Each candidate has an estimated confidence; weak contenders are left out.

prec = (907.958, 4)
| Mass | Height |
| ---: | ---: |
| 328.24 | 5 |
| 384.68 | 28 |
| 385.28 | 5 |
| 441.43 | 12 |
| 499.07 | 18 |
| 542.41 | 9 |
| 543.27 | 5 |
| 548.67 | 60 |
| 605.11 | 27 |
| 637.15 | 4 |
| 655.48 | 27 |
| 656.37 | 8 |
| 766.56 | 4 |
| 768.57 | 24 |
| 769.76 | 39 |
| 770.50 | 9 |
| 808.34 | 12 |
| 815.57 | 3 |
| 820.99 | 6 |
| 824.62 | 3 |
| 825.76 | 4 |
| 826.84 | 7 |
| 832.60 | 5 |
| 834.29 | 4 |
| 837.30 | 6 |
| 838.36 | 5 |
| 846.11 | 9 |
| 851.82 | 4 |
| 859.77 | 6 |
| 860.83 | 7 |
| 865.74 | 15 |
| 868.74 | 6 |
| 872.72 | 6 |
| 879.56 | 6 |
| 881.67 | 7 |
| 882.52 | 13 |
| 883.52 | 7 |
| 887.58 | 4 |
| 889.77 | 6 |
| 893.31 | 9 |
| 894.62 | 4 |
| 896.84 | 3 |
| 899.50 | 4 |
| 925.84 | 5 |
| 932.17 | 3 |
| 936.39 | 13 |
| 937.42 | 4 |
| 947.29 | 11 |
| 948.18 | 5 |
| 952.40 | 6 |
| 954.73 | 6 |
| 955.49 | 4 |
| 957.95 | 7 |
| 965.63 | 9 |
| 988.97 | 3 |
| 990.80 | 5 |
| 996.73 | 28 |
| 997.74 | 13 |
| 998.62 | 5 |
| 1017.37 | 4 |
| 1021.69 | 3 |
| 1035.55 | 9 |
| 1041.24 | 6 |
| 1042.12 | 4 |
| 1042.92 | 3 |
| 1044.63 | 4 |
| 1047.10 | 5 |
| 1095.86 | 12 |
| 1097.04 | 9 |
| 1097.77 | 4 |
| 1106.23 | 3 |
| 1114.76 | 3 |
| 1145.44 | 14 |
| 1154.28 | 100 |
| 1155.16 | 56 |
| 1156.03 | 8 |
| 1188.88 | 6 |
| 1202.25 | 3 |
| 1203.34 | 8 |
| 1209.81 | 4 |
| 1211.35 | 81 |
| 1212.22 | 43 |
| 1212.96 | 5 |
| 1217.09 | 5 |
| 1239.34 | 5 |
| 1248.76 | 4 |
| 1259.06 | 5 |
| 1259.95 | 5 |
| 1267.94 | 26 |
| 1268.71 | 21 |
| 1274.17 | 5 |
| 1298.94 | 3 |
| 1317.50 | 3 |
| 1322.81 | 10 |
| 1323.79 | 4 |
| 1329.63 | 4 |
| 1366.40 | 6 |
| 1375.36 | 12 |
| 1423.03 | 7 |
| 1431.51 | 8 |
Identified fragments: 837.30 (y7), 936.39 (y8 +V), 1035.55 (y9 +V), 882.52 (y15^2), 947.29 (y16^2 +E), 1041.24 (y18^2 +TS), 1154.28 (y20^2 +PE), 769.76 (y20^3), 1211.35 (y21^2 +N), 1267.94 (y22^2 +L), 542.41 (b3 +(tmt)-ALQ), 655.48 (b4 +L), 768.57 (b5 +I), 881.67 (b6 +L), 441.43 (b6^2), 996.73 (b7 +D), 499.07 (b7^2), 1095.86 (b8 +V), 548.67 (b8^2), 605.11 (b9^2 +L), 1322.81 (b10 +N), 656.37 (b4 iso1), 937.42 (y8 iso1), 997.74 (b7 iso1), 1097.04 (b8 iso1), 1323.79 (b10 iso1)
Call: (tmt)-ALQLILDVLNPETSEDENDRVVVTDDSDER
Conf.: confident, 99%
Explained intensity: 52%
Bond coverage: 14 of 29
Source protein: Myb-binding protein 1A (MYBBP1A, Q9BQG0)
Neutral mass: 3627.803 Da
Residues the ladder does not order: A1-Q3, P11-E12, T13-S14, D16-V21, T24-R30

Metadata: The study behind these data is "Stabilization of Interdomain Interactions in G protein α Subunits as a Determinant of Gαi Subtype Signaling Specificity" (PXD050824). This one is from Homo sapiens. Digested with trypsin. Fragmentation was carried out by CID, with Orbitrap Fusion as the instrument. Fragment tolerance: 0.5 m/z.